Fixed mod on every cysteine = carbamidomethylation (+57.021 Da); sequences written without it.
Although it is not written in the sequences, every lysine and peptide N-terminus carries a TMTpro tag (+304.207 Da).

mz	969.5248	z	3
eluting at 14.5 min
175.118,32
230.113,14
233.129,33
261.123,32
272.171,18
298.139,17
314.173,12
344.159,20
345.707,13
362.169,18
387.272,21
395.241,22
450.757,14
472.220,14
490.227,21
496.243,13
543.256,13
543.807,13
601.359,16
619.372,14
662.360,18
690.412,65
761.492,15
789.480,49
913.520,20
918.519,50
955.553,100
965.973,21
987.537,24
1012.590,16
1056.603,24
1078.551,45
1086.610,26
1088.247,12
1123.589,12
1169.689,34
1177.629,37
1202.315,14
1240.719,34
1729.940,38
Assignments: 175.118: y1, 387.272: y3, 955.553: y9, 1056.603: y10, 1169.689: y11, 1240.719: y12, 1729.940: y16, 619.372: b3, 690.412: b4, 789.480: b5, 918.519: b6, 1078.551: b7, 1177.629: b8, 601.359: b3-18, 230.113: int TQ, 233.129: int PY-28, 261.123: int PY, 344.159: int PYT-18, 362.169: int PYT, 490.227: int PYTQ
Best candidate: LNSAVECVPYTQALTPATALDLVR, high, 99%
PTMs: only the fixed ones
Molecular formula: C122[13C]7H213N31[15N]2O40S
Calculated monoisotopic mass: 2905.5544 Da
Mass error: -0.6 ppm
Matched intensity: 68%
Bonds covered: 12 of 23

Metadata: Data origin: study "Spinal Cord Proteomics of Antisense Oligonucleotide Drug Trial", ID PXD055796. Sample source (organism): Homo sapiens. Sample conditions: run type: fraction series; material: spinal cord tissue; extract: high-pH reversed-phase peptide fraction; fraction: 05. Protein cleavage by trypsin. Instrument = Orbitrap Astral; fragmentation = HCD.